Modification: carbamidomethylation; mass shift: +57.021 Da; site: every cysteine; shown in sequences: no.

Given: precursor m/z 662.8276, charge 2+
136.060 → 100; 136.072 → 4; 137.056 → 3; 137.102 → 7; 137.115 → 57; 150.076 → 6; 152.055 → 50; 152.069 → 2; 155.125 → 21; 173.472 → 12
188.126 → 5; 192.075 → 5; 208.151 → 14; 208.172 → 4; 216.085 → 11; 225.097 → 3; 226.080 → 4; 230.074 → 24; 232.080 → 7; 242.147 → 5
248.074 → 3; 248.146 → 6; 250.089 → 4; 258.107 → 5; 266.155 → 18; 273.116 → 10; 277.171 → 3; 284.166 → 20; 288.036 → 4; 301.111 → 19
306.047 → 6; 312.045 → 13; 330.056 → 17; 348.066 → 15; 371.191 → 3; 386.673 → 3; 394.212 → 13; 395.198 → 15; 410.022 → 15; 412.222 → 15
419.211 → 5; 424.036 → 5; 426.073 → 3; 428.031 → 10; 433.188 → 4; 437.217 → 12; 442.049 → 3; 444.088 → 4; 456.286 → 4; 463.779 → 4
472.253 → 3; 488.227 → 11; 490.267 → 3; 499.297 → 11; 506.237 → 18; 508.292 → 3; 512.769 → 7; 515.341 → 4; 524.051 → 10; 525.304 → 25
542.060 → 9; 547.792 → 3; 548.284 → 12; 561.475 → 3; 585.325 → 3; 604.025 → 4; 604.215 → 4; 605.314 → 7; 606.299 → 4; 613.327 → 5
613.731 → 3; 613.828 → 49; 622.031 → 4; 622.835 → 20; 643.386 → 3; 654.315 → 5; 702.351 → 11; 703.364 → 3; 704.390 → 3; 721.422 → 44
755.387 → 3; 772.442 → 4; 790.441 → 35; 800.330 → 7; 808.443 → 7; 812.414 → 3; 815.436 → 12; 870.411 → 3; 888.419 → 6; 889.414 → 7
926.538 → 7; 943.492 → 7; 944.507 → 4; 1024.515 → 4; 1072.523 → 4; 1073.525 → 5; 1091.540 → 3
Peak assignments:
- 155.13: y1
- 284.17: y2
- 412.22: y3
- 525.30: y4
- 721.42: y6
- 888.42: y7
- 512.77: y8(2+)
- 548.28: y9(2+)
- 230.07: b3
- 301.11: b4
- 437.22: b5
- 604.22: b6
- 800.33: b8
- 137.12: y1-H2O
- 266.16: y2-H2O
- 394.21: y3-H2O
- 395.20: y3-NH3
- 704.39: y6-NH3
- 790.44: y7-H3PO4
- 870.41: y7-H2O
- 463.78: y8-H3PO4(2+)
- 499.30: y9-H3PO4(2+)
- 585.33: y11-H3PO4(2+)
- 419.21: b5-H2O
- 506.24: b6-H3PO4
- 702.35: b8-H3PO4
- 815.44: b9-H3PO4
- 943.49: b10-H3PO4
- 472.25: b10-H3PO4(2+)
- 273.12: a4
- 613.83: prec-H3PO4(2+)
- 208.15: int. AK[Label:13C(6)15N(2)]
- 242.15: int. LQ
- 258.11: int. QE
- 371.19: int. LQE
- 703.36: b8-H3PO4 M+1
- 889.41: y7 M+1
- 944.51: b10-H3PO4 M+1
Match: GGDAK[Label:13C(6)15N(2)]S[Phospho]PVLQEK[Label:13C(6)15N(2)] (0.99)
Calculated mass: 1323.6406 Da
Precursor mass error: +0.0 ppm
Bonds covered: 8 of 11
Protein: Zinc finger protein 316 (ZNF316, A6NFI3)
Location: 107-118
Observed mass: 1323.641 Da
Residues the ladder does not order: G1-D3, P7-V8

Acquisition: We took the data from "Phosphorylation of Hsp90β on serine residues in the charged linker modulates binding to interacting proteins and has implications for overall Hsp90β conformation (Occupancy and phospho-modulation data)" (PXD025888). Sample source (organism): Homo sapiens. Acquired on Orbitrap Fusion.